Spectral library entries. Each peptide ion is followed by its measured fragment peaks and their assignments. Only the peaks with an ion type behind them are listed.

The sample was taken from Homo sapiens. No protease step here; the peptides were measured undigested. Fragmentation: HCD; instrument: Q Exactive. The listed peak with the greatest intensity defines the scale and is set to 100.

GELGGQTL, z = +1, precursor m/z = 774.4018
86.097/100(Imm-L/I)  101.071/19(Imm-Q)  132.102/31(y(1))  187.072/24(b(2))  233.149/20(y(2))  243.109/27(int. GGQ)  300.157/23(b(3))  343.198/21(y(3)-H2O)  356.193/39(int. LGGQ)  400.221/18(y(4)-H2O)
457.241/42(y(5)-H2O)  514.261/19(a(6))  524.246/22(b(6)-H2O)  525.228/17(b(6)-NH3)  542.257/36(b(6))  570.325/17(y(6)-H2O)  588.337/33(y(6))  625.293/26(b(7)-H2O)  643.305/38(b(7))  756.388/39(p-H2O)
Probability: 0.85
Other candidates: GEINQTL (0.10)

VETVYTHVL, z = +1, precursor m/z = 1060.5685
110.072/17(Imm-H)  237.135/29(int. HV)  239.114/21(int. TH)  330.165/11(b(3))  338.182/21(int. THV)  368.229/74(y(3))  402.177/13(int. YTH)  411.224/10(b(4)-H2O)  469.277/42(y(4))  501.247/17(int. VYTH)
632.341/26(y(5))  675.333/20(b(6)-H2O)  693.346/10(b(6))  802.409/30(a(7))  812.393/50(b(7)-H2O)  830.403/80(b(7))  832.456/15(y(7))  901.477/21(a(8))  911.462/18(b(8)-H2O)  929.473/100(b(8))
1042.556/19(p-H2O)
Probability: 0.99

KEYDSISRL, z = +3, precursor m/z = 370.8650
84.045/11(Imm-E-H2O)  84.081/21(Imm-K-NH3)  86.097/100(Imm-L/I)  102.055/8(Imm-E)  132.102/8(y(1))  136.076/14(Imm-Y)  375.235/77(y(3))  421.208/7(b(3))  488.320/10(y(4))  536.235/9(b(4))
605.256/7(b(5)-H2O)  623.268/12(b(5))
Probability: 0.99